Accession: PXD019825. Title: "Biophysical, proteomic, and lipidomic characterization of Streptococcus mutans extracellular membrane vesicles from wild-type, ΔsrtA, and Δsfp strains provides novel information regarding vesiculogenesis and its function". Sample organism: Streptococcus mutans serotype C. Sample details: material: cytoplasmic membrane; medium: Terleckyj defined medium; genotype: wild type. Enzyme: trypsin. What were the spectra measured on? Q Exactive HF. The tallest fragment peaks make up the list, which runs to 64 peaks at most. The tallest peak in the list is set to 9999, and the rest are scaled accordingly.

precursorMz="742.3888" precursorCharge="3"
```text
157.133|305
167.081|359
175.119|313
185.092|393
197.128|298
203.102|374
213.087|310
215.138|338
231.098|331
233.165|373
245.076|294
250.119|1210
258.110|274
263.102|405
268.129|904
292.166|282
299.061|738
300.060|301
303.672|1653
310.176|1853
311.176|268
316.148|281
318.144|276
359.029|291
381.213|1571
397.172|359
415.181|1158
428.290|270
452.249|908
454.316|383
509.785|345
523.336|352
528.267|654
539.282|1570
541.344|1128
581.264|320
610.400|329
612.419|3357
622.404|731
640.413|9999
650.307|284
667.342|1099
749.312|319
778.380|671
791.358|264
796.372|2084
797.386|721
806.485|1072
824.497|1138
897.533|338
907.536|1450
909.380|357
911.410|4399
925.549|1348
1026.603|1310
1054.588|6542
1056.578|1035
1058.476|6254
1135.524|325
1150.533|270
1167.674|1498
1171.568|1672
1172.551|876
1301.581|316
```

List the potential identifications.
  VRVVSVPSTELFDEQSAAYK (0.99)

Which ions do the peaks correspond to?
167.081 internal PS-H2O, 185.092 internal PS, 197.128 internal VP, 203.102 internal TE-CO, 213.087 internal TE-H2O, 231.098 internal TE, 245.076 internal DE, 258.110 internal EQ, 263.102 internal FD, 292.166 y2-H2O+, 310.176 y2+, 381.213 y3+, 415.181 internal PSTE, 452.249 y4+, 454.316 b4+, 523.336 b5-H2O+, 528.267 internal PSTEL, 539.282 y5+, 541.344 b5+, 612.419 a6+, 622.404 b6-H2O+, 640.413 b6+, 650.307 y6-NH3+, 667.342 y6+, 778.380 y7-H2O+, 806.485 b8-H2O+, 824.497 b8+, 907.536 b9-H2O+, 911.410 y8+, 925.549 b9+, 1054.588 b10+, 1058.476 y9+, 1167.674 b11+, 1171.568 y10+

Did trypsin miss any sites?
missed=1; after R2.

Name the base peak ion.
That peak, m/z 640.413, is b6+: the first 6 residues (VRVVSV), charge 1+.